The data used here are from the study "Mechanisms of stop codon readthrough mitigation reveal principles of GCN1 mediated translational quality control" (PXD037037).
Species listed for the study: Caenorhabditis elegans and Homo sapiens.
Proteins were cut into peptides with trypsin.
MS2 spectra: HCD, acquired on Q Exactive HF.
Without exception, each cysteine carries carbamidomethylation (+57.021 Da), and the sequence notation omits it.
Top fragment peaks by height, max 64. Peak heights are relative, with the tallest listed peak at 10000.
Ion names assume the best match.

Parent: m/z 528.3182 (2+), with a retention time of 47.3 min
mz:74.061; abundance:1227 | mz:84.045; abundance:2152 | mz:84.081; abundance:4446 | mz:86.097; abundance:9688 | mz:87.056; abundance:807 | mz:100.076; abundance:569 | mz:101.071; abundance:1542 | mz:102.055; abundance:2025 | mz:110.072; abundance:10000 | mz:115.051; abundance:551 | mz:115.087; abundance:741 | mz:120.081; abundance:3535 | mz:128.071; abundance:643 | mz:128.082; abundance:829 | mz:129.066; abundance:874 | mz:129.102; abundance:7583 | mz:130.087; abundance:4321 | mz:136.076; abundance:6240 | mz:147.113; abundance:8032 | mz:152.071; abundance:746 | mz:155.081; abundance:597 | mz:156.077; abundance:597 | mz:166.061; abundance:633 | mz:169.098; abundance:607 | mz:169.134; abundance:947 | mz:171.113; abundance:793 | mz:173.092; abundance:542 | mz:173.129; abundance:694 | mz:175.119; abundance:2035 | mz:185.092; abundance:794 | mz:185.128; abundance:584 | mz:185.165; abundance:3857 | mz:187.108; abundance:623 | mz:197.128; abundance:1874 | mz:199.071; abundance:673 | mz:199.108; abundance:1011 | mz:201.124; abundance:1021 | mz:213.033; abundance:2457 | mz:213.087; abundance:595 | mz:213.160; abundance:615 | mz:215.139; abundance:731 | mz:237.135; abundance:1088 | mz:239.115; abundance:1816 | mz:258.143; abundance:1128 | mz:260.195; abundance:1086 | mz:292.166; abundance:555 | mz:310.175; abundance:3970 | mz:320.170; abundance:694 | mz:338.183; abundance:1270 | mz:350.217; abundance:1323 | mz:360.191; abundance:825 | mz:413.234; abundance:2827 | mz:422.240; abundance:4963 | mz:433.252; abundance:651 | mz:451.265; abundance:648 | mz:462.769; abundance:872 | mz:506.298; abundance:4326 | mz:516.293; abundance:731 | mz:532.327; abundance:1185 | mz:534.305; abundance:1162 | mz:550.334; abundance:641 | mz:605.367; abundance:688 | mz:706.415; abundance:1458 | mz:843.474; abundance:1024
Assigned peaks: {"147.11": "y1 +K", "310.18": "y2 +Y", "506.30": "y4 +PV", "605.37": "y5 +V", "706.42": "y6 +T", "843.47": "y7 +H", "422.24": "y7^2+", "213.16": "b2 +IV", "350.22": "b3 +H", "451.27": "b4 +T", "550.33": "b5 +V", "129.10": "y1-18", "130.09": "y1-17", "292.17": "y2-18", "413.23": "y7-18^2+", "462.77": "y8-18^2+", "433.25": "b4-18", "532.33": "b5-18", "185.17": "a2", "169.13": "int(VP-28)", "173.13": "int(TV-28)", "197.13": "int(VP)", "201.12": "int(TV)", "237.14": "int(VH)", "239.12": "int(HT)", "320.17": "int(VHT-18)", "338.18": "int(VHT)", "360.19": "int(PVY)", "74.06": "imm T", "84.08": "imm K-17", "86.10": "imm L/I", "110.07": "imm H", "136.08": "imm Y"}
Peptide: IVHTVPVYK [99%]
Formula: C51H82N12O12
Error: +4.1 ppm
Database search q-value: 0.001
Species: Caenorhabditis elegans
Stretches of unproven order: I1-V2, P6-V7